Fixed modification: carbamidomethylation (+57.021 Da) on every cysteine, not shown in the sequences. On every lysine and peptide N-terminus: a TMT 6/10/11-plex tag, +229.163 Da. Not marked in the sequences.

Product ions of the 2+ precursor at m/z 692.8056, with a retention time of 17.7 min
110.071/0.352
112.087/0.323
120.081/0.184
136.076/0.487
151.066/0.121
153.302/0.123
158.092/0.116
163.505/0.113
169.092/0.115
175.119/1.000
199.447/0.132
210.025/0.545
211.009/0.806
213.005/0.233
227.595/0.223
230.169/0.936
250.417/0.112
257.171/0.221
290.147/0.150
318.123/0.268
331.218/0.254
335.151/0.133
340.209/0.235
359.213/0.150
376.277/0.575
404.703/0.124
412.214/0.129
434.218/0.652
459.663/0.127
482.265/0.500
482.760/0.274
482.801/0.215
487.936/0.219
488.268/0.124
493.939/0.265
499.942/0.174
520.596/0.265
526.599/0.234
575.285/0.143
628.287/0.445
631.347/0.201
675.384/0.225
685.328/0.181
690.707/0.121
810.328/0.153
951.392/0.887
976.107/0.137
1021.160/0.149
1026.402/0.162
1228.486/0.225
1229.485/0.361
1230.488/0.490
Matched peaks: 175.119 = y1 | 335.151 = y2 | 434.218 = y3 | 810.328 = y6 | 1026.402 = y8 | 359.213 = b1 | 575.285 = b3 | 951.392 = b6 | 158.092 = y1-NH3 | 318.123 = y2-NH3 | 331.218 = a1 | 112.087 = R-NH3 immonium | 230.169 = tag ion
Suggested sequence: ESECTDVCR - confident, 99%
Monoisotopic mass: 1383.5962 Da
Precursor mass error: +0.4 ppm
Bond coverage: 5 of 8
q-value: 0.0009
Source protein: Solute carrier organic anion transporter family member 1A1 (Slco1a1, Q9QXZ6)
Location: 648-656
Taxon: Mus musculus
Measured neutral mass: 1383.597 Da
Order not fixed by the main ion series: S2-E3, C4-D6

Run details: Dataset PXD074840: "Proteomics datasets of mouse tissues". The biological source of the sample is Mus musculus. The sample: strain: C57BL/6N; sex: male and female mixed in TMT set. The peptides result from digestion with trypsin. Measured on Orbitrap Exploris 240 (HCD).